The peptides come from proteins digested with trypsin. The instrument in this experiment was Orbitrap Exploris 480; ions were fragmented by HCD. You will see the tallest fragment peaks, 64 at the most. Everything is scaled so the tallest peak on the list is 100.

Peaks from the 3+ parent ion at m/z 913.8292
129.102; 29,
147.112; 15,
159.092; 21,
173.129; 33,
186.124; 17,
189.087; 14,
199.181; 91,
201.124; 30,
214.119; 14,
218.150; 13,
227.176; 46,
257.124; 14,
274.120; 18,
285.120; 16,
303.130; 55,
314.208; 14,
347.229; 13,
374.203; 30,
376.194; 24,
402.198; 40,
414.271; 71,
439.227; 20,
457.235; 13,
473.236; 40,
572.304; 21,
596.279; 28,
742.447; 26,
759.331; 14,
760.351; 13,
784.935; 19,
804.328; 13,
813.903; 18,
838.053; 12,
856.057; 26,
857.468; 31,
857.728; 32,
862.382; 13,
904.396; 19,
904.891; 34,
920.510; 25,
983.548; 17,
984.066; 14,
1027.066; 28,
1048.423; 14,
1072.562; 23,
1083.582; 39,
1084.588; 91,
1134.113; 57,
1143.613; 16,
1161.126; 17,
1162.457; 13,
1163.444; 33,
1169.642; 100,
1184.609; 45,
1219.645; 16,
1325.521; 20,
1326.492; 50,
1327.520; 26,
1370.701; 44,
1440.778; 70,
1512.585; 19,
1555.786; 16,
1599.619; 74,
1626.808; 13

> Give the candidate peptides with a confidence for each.
#1 STNVAVDSGGGLLKPTVASQN(+0.98)QSLPVAK - 98%

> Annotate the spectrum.
| m/z | ion |
|---|---|
| 147.112 | y1 |
| 218.150 | y2 |
| 414.271 | y4 |
| 742.447 | y7 |
| 857.468 | y8 |
| 1072.562 | y10 |
| 1143.613 | y11 |
| 1440.778 | y14 |
| 784.935 | y15²⁺ |
| 983.548 | y20²⁺ |
| 1027.066 | y21²⁺ |
| 1084.588 | y22²⁺ |
| 1134.113 | y23²⁺ |
| 1169.642 | y24²⁺ |
| 189.087 | b2 |
| 303.130 | b3 |
| 402.198 | b4 |
| 473.236 | b5 |
| 572.304 | b6 |
| 129.102 | y1-H2O |
| 201.124 | y2-NH3 |
| 1161.126 | y24-NH3²⁺ |
| 285.120 | b3-H2O |
| 374.203 | a4 |
| 186.124 | internal NV-CO |
| 199.181 | internal LL-CO |
| 214.119 | internal NV |
| 227.176 | internal LL |

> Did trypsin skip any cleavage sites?
No missed cleavages.